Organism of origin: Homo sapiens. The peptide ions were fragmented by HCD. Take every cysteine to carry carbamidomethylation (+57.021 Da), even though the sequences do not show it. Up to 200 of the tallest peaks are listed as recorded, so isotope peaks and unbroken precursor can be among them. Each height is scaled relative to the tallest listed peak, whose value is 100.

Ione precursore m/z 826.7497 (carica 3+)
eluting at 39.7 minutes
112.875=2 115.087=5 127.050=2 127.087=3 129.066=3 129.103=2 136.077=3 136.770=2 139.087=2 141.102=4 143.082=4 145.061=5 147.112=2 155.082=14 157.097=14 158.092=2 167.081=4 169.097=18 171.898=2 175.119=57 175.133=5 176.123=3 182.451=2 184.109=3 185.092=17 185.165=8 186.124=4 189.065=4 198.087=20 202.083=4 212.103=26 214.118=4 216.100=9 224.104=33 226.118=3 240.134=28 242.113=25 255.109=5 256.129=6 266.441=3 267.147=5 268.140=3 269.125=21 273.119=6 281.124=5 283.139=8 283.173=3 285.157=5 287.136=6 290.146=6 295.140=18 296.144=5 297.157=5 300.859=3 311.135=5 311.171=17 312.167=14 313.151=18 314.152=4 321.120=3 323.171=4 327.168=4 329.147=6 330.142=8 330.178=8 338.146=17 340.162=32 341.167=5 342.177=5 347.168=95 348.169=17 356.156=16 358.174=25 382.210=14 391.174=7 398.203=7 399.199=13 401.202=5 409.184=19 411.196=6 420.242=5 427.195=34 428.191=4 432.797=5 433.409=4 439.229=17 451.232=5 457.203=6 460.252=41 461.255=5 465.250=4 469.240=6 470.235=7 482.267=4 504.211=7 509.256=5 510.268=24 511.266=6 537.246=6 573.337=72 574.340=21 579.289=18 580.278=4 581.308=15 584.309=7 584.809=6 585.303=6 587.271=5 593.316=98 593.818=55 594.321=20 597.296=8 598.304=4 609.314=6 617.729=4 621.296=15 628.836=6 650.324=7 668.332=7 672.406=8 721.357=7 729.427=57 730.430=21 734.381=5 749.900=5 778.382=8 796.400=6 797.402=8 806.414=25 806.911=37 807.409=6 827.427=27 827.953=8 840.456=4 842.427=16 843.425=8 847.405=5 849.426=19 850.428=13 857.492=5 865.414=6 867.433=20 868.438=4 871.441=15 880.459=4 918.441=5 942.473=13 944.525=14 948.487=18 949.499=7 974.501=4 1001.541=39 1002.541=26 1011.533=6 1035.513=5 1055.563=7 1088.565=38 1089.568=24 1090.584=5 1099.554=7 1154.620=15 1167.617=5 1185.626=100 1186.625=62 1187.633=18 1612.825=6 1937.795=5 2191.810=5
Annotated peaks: int AA-CO = 115.087 | int GS-H2O = 127.050 | int PG-CO = 127.087 | b2 = 129.066 | int GV-CO = 129.103 | int AP-CO = 141.102 | int AA = 143.082 | int GS = 145.061 | int PG = 155.082 | int GV = 157.097 | y1-NH3 = 158.092 | int PS-H2O = 167.081 | int AP = 169.097 | y1 = 175.119 | y1 isotope = 176.123 | int PS = 185.092 | b3-H2O = 198.087 | int GSG = 202.083 | int AAA = 214.118 | b3 = 216.100 | int PGS-H2O = 224.104 | int GAP = 226.118 | int AAP = 240.134 | int PGS = 242.113 | int APS = 256.129 | b4-H2O = 269.125 | y2-NH3 = 273.119 | int GAPG = 283.139 | int QGV = 285.157 | b4 = 287.136 | y2 = 290.146 | int AGAP = 297.157 | int AAPA = 311.171 | int APGS = 313.151 | int APGS isotope = 314.152 | int SAAP = 327.168 | int PSGS = 329.147 | y3-NH3 = 330.142 | a5 = 330.178 | b5-H2O = 340.162 | b5-H2O isotope = 341.167 | y3 = 347.168 | y3 isotope = 348.169 | int PGSGG = 356.156 | b5 = 358.174 | int PAAAA = 382.210 | y8-H2O^2+ = 420.242 | int PGSGGA = 427.195 | int PAAAAG = 439.229 | int PSGSQ = 457.203 | y4 = 460.252 | y4 isotope = 461.255 | y5 = 573.337 | y5 isotope = 574.340 | b8-H2O = 579.289 | y12-H2O^2+ = 584.309 | y12-H2O^2+ isotope = 584.809 | y12^2+ = 593.316 | y12^2+ isotope = 593.818 | y12^2+ 2nd isotope = 594.321 | b8 = 597.296 | b8 isotope = 598.304 | y13^2+ = 628.836 | b9-H2O = 650.324 | b9 = 668.332 | y6 = 672.406 | b10-H2O = 721.357 | y7 = 729.427 | y7 isotope = 730.430 | b11-H2O = 778.382 | b11 = 796.400 | y18-H2O^2+ = 797.402 | y18^2+ = 806.414 | y18^2+ isotope = 806.911 | y18^2+ 2nd isotope = 807.409 | y8-NH3 = 840.456 | b12-H2O = 849.426 | b12-H2O isotope = 850.428 | y8 = 857.492 | b12 = 867.433 | b12 isotope = 868.438 | y9 = 944.525 | y10 = 1001.541 | y10 isotope = 1002.541 | y11 = 1088.565 | y11 isotope = 1089.568 | y12-H2O = 1167.617 | y12 = 1185.626 | y12 isotope = 1186.625 | y12 2nd isotope = 1187.633
Shortlist:
- AGSAAPAAAAGAPGSGGAPSGSQGVLIGDR - 99%
Modifications: none
Formula: C102H168N34O38
Theoretical neutral mass: 2477.2259 Da
Mass error: +0.6 ppm
Cleavages seen: 21 of 29
Protein match: Cyclin-L2 (CCNL2, Q96S94)
Protein's organism: Homo sapiens
Precursor neutral mass: 2477.227 Da
Residues the ladder does not order: A1-G2, P6-A8, A10-G11, P13-G17